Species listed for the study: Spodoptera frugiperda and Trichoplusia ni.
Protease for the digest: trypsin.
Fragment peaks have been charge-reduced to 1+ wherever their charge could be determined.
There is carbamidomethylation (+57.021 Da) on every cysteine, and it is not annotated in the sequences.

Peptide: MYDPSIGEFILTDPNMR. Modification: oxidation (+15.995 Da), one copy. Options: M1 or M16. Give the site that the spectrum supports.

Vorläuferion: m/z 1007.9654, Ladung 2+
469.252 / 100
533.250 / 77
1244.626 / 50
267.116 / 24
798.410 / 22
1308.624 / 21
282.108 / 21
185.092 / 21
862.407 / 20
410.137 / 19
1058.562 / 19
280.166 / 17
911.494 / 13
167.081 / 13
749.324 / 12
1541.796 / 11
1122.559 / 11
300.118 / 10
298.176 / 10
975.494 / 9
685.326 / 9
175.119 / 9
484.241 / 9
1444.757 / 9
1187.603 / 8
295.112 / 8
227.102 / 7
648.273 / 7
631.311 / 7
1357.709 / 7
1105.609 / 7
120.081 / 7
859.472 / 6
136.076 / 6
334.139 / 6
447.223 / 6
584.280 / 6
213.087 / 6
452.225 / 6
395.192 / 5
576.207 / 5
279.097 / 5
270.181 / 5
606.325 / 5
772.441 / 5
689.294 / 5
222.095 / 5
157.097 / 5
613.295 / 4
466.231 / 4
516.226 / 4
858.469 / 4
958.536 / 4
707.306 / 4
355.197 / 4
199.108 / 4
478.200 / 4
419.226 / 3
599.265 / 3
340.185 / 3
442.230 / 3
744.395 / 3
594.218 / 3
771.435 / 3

The answer is M16, corresponding to MYDPSIGEFILTDPNM[Oxidation]R. M16 fits y4 at 533.250, y7 at 862.407 and y11 at 1308.624; the alternative, M1, fails to.

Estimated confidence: strong, 95%
Peaks accounted for: 469.252 y4-64, 533.250 y4, 1244.626 y11-64, 267.116 a2, 798.410 y7-64, 1308.624 y11, 282.108 int(DPS-18), 862.407 y7, 410.137 b3, 1058.562 y9-64, 280.166 int(PSI-18), 911.494 y8-64, 749.324 y6, 1541.796 y14-64, 1122.559 y9, 300.118 int(DPS), 298.176 int(PSI), 975.494 y8, 685.326 y6-64, 175.119 y1, 484.241 int(PSIGE), 1187.603 y10-64, 295.112 b2, 648.273 y5, 631.311 int(PSIGEF), 1357.709 y12-64, 120.081 immonium F, 136.076 immonium Y, 334.139 int(GEF), 447.223 int(IGEF), 584.280 y5-64, 576.207 b5-18, 689.294 b6-18, 516.226 y4-17, 707.306 b6, 355.197 int(PSIG), 594.218 b5